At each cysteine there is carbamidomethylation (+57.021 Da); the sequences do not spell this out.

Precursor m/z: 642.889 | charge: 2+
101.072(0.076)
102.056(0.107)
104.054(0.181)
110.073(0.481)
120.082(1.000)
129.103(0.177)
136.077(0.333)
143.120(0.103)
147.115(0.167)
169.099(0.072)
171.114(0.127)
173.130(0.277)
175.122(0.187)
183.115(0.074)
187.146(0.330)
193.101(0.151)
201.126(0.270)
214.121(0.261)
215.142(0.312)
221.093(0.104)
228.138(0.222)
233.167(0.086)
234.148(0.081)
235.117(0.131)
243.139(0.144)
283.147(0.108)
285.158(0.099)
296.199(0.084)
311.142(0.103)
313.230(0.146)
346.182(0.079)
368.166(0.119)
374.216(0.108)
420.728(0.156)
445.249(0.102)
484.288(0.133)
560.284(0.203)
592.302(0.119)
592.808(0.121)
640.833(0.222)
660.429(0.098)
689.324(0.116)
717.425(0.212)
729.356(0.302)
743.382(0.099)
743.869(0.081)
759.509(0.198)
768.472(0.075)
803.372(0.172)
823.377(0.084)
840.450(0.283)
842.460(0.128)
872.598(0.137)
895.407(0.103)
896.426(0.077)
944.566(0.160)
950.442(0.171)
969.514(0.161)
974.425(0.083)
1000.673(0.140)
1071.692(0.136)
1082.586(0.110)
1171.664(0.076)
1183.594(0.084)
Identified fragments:
147.115	y1
234.148	y2
717.425	y7
171.114	b2
228.138	b3
129.103	y1-H2O
143.120	a2
102.056	imm(E)
Potential peptides:
1. IGGINIAEALVSK (high)
Explained intensity: 11%
Protein match: Staphylococcal nuclease domain-containing protein 1 (SND1, Q7KZF4)
Residues: 445-457
Termini: one end was not made by the enzyme
Stretches of unproven order: I1-G2, I4-I6, A7-V11

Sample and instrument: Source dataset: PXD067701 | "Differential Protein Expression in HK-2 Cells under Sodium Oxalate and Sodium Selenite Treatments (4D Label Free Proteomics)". The biological source of the sample is Homo sapiens. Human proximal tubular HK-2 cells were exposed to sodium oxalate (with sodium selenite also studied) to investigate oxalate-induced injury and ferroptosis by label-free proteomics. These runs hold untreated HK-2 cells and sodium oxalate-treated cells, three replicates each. Sample details: strain: HK-2; material: cells; treatment: sodium oxalate. Peptides were produced with trypsin as the protease. Instrument and fragmentation method: Q Exactive, HCD.